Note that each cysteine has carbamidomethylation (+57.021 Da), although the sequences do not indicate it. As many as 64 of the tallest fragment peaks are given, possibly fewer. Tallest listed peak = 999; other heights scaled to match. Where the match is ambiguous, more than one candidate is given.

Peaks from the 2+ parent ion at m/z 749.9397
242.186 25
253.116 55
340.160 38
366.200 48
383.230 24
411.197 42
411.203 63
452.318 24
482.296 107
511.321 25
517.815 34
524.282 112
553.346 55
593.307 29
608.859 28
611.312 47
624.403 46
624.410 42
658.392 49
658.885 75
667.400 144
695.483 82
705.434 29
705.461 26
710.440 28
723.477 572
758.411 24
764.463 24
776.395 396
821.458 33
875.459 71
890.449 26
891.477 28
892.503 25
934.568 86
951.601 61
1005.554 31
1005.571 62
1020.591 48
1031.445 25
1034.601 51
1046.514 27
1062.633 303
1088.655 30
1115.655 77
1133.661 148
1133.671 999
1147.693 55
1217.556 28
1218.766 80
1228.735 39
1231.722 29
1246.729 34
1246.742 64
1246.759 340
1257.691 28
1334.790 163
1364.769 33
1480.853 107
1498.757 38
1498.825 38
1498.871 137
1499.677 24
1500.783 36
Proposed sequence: KIPLTAVPNQAISF, confident
Mods: none
Share of listed intensity explained: 71%
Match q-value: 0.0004
Protein: Cyanophage baseplate Pam3 plug gp18 domain-containing protein (A0A6M4B9Y7)
Specificity: one end was not made by the enzyme
Interpreted peaks: b2+ at 242.186; y2+ at 253.116; internal PNQ at 340.160; y3+ at 366.200; internal PLTA at 383.230; internal PNQA at 411.197; b4+ at 452.318; internal PLTAV at 482.296; internal PNQAI at 524.282; internal PNQAIS at 611.312; b6+ at 624.410; b13-H2O++ at 658.392; b13-NH3++ at 658.885; b13++ at 667.400; a7+ at 695.483; b7-H2O+ at 705.461; b7+ at 723.477; y7+ at 776.395; y8+ at 875.459; b9+ at 934.568; b10+ at 1062.633; b11-H2O+ at 1115.655; b11+ at 1133.671; a12+ at 1218.766; b12-H2O+ at 1228.735; b12+ at 1246.759; y12+ at 1257.691; p+ at 1498.871

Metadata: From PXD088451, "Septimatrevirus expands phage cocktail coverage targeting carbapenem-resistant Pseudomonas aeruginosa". The digest was prepared with trypsin. The spectra were recorded on timsTOF HT.